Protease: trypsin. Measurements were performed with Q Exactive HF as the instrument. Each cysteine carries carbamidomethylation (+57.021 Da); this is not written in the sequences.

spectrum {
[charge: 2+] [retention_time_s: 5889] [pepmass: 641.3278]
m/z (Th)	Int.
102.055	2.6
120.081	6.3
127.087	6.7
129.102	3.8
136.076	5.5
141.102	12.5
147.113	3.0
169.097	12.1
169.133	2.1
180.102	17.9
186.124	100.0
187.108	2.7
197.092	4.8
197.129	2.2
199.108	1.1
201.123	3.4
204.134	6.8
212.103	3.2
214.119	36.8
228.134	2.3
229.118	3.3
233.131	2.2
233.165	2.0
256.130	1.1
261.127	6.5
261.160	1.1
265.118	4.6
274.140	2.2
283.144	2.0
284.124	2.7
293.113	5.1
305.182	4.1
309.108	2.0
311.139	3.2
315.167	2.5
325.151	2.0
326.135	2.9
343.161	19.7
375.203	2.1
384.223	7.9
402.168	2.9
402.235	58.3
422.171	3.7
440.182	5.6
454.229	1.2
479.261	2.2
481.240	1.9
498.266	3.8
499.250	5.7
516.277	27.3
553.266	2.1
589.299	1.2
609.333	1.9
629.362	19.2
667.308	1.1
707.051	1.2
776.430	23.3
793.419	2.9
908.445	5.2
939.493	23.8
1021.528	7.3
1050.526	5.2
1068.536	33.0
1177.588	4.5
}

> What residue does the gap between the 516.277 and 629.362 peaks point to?
The difference is 113.085, which corresponds to leucine or isoleucine (L/I), residue mass 113.084.

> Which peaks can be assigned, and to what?
ion	m/z
y1+ +K	147.11
y2+ +G	204.13
y3+ +T	305.18
y4+ +P	402.24
y5+ +N	516.28
y6+ +I	629.36
y7+ +F	776.43
y8+ +Y	939.49
y9+ +E	1068.54
b2+ +NV	214.12
b3+ +E	343.16
y1-H2O+	129.10
y2-NH3+	187.11
y4-H2O+	384.22
y5-H2O+	498.27
y5-NH3+	499.25
y9-H2O+	1050.53
b2-NH3+	197.09
b3-H2O+	325.15
b3-NH3+	326.14
a2+	186.12
a3+	315.17
PT internal	199.11
VE-CO internal	201.12
NP internal	212.10
IN internal	228.13
VE internal	229.12
FI-CO internal	233.17
PTG internal	256.13
FI internal	261.16
EY-CO internal	265.12
YF-CO internal	283.14
EY internal	293.11
YF internal	311.14
FIN internal	375.20
EYF-H2O internal	422.17
EYF internal	440.18
EYFI internal	553.27
immonium E	102.06
immonium F	120.08
immonium Y	136.08

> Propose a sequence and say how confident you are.
NVEYFINPTGK
Match confidence: 99%

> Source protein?
S-adenosylmethionine synthase (metK, B9L8D3, Nautilia profundicola), residues 218 to 228.

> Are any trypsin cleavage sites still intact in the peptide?
Count: 0.

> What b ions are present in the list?
b2 and b3.

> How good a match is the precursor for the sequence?
Calculated m/z: 641.3273; error: +0.7 ppm.